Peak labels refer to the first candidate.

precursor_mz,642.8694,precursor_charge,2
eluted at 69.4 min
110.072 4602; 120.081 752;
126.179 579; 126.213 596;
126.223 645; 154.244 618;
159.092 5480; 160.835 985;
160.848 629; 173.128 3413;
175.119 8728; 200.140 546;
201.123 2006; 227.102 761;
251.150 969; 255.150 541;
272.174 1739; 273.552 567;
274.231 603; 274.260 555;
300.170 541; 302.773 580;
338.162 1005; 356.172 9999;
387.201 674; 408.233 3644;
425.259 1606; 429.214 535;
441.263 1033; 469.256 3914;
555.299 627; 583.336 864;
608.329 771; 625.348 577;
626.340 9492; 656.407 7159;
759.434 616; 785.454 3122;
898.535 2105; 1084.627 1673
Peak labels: 159.092: imm(W), 173.128: a2, 175.119: y1, 201.123: b2, 227.102: int. EP, 272.174: int. WL-CO, 300.170: int. WL, 387.201: b3, 429.214: int. WLE, 441.263: y8-NH3 2+, 583.336: y10-H2O 2+, 656.407: y6, 785.454: y7, 898.535: y8, 1084.627: y9
Top candidate: TVWLEPLLTGR
Confidence: 99%
Chemical formula: C60H97N15O16
Precursor error: +0.4 ppm
Share of listed intensity explained: 46%
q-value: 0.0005
Precursor neutral mass: 1283.724 Da

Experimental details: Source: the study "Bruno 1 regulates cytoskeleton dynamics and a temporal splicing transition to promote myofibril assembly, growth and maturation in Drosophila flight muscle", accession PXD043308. Sample origin: Drosophila melanogaster. Sample details: material: flight muscle. Protease used: trypsin. The peptide ions were fragmented by HCD; the mass spectrometer was Q Exactive HF.